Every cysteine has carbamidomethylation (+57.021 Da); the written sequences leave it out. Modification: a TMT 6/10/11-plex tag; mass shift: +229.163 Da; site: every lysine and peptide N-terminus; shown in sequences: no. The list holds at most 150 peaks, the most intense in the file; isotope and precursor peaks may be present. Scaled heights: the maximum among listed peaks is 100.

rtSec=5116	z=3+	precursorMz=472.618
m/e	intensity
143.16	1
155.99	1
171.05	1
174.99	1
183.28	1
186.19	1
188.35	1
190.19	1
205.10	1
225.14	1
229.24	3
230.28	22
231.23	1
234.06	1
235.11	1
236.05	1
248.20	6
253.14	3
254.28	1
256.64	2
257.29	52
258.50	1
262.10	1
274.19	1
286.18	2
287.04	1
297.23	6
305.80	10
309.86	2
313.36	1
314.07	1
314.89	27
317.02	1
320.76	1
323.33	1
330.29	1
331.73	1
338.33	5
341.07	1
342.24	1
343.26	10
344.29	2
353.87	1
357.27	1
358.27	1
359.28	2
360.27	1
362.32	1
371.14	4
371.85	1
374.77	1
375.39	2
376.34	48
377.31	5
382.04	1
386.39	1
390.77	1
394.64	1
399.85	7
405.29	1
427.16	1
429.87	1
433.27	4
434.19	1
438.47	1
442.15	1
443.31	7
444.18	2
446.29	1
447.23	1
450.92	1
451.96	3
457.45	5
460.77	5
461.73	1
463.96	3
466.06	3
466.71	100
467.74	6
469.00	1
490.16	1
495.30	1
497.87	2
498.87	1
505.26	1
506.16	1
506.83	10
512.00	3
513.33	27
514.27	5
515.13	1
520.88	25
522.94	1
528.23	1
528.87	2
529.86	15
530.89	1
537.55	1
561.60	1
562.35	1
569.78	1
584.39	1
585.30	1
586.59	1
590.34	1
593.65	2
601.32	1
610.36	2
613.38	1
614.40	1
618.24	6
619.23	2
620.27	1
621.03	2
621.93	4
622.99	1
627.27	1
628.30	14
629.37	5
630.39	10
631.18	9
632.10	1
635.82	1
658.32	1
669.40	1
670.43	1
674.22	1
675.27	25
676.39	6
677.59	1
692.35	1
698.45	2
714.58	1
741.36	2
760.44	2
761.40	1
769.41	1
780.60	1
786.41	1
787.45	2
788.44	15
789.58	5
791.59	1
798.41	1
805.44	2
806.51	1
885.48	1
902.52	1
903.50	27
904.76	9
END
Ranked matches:
- LQFGLDHK - almost certain
Formula: C60[13C]8H108N14[15N]2O16 | Theoretical neutral mass: 1414.8338 Da | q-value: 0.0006 | Species: Paratrimastix pyriformis
Annotation: 257.29 is y2++, 314.89 is y3++, 338.33 is b4++, 343.26 is b1, 371.14 is y4++, 376.34 is y1, 377.31 is y1 iso1, 399.85 is y5++, 466.71 is p-H2O+++, 513.33 is y2, 514.27 is y2 iso1, 520.88 is b7++, 618.24 is b3, 619.23 is b3 iso1, 628.30 is y3, 629.37 is y3 iso1, 675.27 is b4, 676.39 is b4 iso1, 788.44 is b5, 789.58 is b5 iso1, 903.50 is b6

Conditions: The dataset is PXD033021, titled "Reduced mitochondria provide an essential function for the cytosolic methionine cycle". Source organism: Paratrimastix pyriformis. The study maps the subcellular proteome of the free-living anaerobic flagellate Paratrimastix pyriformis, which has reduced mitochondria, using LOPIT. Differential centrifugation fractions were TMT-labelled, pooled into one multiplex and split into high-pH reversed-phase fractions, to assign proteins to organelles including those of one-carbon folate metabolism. Recorded for this sample: material: cells; tmt channels: differential centrifugation subcellular fractions (LOPIT). Peptides were generated by digestion with trypsin. These are CID spectra acquired on Orbitrap Fusion. MS2 resolution: low (0.5 m/z tolerance).